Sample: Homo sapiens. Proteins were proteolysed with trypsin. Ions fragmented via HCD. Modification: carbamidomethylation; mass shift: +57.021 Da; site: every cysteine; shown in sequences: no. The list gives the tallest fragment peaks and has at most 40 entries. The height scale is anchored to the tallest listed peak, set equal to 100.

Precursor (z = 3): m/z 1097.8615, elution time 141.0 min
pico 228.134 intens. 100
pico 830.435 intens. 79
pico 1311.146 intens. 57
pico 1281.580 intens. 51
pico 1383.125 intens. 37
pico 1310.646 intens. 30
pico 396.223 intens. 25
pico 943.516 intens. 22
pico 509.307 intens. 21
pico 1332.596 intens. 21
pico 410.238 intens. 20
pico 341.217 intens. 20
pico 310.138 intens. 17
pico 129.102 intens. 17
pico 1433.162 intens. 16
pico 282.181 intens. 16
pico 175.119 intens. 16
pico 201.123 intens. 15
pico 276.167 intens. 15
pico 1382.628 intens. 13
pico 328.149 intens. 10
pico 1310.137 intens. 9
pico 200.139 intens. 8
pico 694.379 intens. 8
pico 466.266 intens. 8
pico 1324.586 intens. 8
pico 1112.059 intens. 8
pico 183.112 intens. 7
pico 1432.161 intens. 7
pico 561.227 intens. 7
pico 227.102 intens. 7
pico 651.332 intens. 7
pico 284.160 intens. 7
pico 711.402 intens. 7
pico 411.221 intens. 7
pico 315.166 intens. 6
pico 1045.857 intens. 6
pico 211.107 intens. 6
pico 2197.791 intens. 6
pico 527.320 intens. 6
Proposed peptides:
- LNLSVTTPYNADFDGDEMNLHLPQSLETR as its M+1 isotope, 90%
Monoisotopic mass: 3289.5561 Da; Protein's organism: Homo sapiens
Annotated peaks:
175.119 → y1 +R
276.167 → y2 +T
830.435 → y7
943.516 → y8 +L
1281.580 → y22^2
1382.628 → y24^2 +TT
1432.161 → y25^2 +V
228.134 → b2 +LN
341.217 → b3 +L
527.320 → b5 +SV
211.107 → b2-NH3
410.238 → b4-H2O
411.221 → b4-NH3
509.307 → b5-H2O
711.402 → b7-H2O
200.139 → a2
183.112 → internal LS-H2O
201.123 → internal LS
315.166 → internal NLS
561.227 → internal PYNAD
1383.125 → y24^2 iso1